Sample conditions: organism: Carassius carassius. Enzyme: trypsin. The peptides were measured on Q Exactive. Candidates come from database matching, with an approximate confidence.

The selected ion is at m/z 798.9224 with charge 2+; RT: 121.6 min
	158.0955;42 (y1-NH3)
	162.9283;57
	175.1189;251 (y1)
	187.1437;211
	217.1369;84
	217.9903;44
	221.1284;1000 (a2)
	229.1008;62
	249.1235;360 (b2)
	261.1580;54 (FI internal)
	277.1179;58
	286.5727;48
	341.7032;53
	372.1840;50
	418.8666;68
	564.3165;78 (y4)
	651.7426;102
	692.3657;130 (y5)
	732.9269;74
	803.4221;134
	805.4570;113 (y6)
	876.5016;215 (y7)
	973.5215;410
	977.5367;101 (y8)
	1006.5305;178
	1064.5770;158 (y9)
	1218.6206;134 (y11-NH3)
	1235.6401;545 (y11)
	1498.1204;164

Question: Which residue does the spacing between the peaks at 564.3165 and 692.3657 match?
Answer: The two peaks differ by 128.0492; this matches glutamine (Q), residue mass 128.0586.

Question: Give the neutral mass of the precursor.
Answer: Neutral mass: 1595.830 Da; formula: (m/z − 1.00728) × 2.

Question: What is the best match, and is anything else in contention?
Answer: TFIGNSTAIQELFR
Certainty: 99%